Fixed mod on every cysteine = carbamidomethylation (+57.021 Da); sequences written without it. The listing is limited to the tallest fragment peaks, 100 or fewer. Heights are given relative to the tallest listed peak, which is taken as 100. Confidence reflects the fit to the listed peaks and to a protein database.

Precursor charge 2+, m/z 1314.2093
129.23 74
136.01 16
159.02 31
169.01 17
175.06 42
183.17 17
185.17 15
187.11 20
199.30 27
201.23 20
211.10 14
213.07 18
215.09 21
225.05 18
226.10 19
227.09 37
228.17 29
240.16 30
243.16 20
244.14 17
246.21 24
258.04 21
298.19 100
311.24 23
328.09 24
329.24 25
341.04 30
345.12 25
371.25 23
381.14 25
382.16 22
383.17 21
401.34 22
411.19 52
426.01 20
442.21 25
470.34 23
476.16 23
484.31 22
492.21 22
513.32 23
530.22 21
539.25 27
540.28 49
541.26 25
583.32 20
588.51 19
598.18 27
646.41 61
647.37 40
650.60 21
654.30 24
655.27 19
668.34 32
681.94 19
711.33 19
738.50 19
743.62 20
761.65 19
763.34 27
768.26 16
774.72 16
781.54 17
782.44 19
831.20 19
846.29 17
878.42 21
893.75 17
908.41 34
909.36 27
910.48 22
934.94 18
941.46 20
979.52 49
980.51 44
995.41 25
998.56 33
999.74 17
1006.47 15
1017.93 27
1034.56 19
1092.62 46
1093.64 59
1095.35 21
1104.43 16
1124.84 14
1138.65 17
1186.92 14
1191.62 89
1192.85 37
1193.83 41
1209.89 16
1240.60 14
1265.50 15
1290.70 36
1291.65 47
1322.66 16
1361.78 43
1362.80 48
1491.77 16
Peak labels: y1 175.06, a2 215.09, b2-H2O 225.05, b2 243.16, y2 246.21, y3 345.12, b3 371.25, y4 476.16, y6 646.41, b6 668.34, b7-H2O 763.34, b7 781.54, y8 908.41, b8 910.48, y9 979.52, b9-H2O 1006.47, y10 1092.62, y11 1191.62, y12 1290.70, y13 1361.78
Candidate sequences: {"LEKPEAIENLEAVVLAFDAVMVAR": 0.98}
Modifications: none; Chemical formula: C118H195N29O36S; Intensity explained: 25%; Species: Mycolicibacterium smegmatis

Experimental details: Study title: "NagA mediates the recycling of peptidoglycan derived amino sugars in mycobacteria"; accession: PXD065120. The sample derives from Mycolicibacterium smegmatis. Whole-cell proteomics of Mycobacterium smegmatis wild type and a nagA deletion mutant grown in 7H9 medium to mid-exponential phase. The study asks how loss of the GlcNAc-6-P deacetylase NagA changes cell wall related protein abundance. Sample details: material: whole cells; medium: Middlebrook 7H9; time: mid-exponential phase (OD600 0.8); genotype: nagA deletion mutant. The peptides result from digestion with trypsin. Instrument for these spectra: Orbitrap Fusion. Fragments were measured at unit resolution, so match them within 0.5 m/z.